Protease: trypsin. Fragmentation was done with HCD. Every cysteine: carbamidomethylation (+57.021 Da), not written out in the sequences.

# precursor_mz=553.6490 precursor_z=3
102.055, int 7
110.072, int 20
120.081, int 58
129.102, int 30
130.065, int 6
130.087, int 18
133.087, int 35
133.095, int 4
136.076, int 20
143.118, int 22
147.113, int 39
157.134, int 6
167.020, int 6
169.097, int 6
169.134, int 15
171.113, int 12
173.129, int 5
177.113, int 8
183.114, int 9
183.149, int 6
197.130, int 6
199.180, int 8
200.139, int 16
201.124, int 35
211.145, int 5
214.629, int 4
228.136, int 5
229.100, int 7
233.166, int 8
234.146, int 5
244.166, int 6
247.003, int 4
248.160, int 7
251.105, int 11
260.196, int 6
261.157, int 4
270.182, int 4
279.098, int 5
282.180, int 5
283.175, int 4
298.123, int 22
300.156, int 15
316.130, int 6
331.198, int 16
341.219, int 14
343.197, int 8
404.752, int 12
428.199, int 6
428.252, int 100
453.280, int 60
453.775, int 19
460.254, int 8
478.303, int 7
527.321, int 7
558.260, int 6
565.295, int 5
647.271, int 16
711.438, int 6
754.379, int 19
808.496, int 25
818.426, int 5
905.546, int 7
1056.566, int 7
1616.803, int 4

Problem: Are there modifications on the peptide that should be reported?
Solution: No.

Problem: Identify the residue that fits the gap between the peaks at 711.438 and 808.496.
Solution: The gap is 97.058, which matches proline (P), residue mass 97.053.

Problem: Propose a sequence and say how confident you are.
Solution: EPVPMSLPPALVPPSK (0.99)

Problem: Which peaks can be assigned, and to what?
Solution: y1 (147.113); y2 (234.146); y3 (331.198); y4 (428.252); y4^2+ (214.629); y5 (527.321); y7 (711.438); y8 (808.496); y8^2+ (404.752); y9 (905.546); y9^2+ (453.280); b7 (754.379); y1-H2O (129.102); y1-NH3 (130.087); a1 (102.055); int. PAL (282.180); int. PPALV (478.303)

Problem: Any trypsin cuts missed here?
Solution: No, none.

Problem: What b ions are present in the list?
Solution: b7.

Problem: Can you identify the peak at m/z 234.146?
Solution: The ion y2 accounts for m/z 234.146: the last 2 residues (SK), charge 1+.

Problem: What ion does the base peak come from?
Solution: m/z 428.252 is labelled y4, which refers to the last 4 residues (PPSK), charge 1+.